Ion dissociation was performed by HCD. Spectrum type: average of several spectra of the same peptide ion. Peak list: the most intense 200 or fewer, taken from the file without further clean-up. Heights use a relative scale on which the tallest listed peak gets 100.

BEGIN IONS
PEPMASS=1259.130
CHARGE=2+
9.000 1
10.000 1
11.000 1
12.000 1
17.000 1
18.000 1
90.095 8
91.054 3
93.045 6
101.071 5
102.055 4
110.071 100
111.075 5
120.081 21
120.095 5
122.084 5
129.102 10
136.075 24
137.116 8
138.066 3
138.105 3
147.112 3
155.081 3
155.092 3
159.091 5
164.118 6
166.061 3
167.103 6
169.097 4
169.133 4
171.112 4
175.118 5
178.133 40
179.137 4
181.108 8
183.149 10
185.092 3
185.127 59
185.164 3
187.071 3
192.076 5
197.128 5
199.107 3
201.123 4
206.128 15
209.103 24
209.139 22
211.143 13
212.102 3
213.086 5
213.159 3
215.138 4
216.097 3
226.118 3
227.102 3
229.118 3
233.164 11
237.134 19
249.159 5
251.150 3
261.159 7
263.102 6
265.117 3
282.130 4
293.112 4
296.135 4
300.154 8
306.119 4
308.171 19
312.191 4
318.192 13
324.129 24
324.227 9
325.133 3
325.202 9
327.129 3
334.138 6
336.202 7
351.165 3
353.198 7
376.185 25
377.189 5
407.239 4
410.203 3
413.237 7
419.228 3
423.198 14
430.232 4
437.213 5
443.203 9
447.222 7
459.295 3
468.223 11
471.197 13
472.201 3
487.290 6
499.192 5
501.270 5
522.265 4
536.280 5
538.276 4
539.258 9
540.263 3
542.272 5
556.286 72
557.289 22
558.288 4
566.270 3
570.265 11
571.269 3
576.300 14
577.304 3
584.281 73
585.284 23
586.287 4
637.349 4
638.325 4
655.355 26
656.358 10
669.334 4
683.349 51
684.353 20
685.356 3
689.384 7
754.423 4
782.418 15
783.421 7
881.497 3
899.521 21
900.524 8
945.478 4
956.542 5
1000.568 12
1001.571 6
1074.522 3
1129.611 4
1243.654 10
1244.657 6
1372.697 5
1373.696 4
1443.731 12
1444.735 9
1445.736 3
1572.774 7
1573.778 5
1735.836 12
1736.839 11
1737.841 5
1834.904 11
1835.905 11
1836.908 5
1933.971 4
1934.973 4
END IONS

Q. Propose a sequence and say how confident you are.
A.
- LFDAHVVYEAENETPLLYIDR(+10) - 0.99

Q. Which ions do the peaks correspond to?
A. y1 at 185.127; y2 at 300.154; y3 at 413.237; y4 at 576.300; y5 at 689.384; y7 at 899.521; y8 at 1000.568; y9 at 1129.611; y10 at 1243.654; y11 at 1372.697; y12 at 1443.731; y13 at 1572.774; y14 at 1735.836; y15 at 1834.904; y16 at 1933.971; b2 at 261.159; b3 at 376.185; b4 at 447.222; b5 at 584.281; b6 at 683.349; b7 at 782.418; b8 at 945.478; b9 at 1074.522; y4-H2O at 558.288; b5-H2O at 566.270; a2 at 233.164; a4 at 419.228; a5 at 556.286; a6 at 655.355; a7 at 754.423; internal TP-CO at 171.112; internal AH-CO at 181.108; internal PL-CO at 183.149; internal DA at 187.071; internal TP at 199.107; internal ID-CO at 201.123; internal AH at 209.103; internal HV-CO at 209.139; internal PL at 211.143; internal ID at 229.118; internal HV at 237.134; internal FD at 263.102; internal YE-CO at 265.117; internal YE at 293.112; internal AHV at 308.171; internal TPL at 312.191; internal DAH at 324.129; internal PLL at 324.227; internal FDA at 334.138; internal HVV at 336.202; internal AHVV at 407.239; internal DAHV at 423.198; internal FDAH at 471.197; internal PLLY at 487.290; immonium E at 102.055; immonium H at 110.071; immonium F at 120.081; immonium Y at 136.075; immonium H 13C at 111.075; internal DAH 13C at 325.133; b3 13C at 377.189; internal FDAH 13C at 472.201; a5 13C at 557.289; y4 13C at 577.304; b5 13C at 585.284; b5 13C2 at 586.287; a6 13C at 656.358; b6 13C at 684.353; b6 13C2 at 685.356; b7 13C at 783.421; y7 13C at 900.524; y8 13C at 1001.571; y10 13C at 1244.657; y11 13C at 1373.696; y12 13C at 1444.735; y12 13C2 at 1445.736; y13 13C at 1573.778; y14 13C at 1736.839; y14 13C2 at 1737.841; y15 13C at 1835.905; y15 13C2 at 1836.908; y16 13C at 1934.973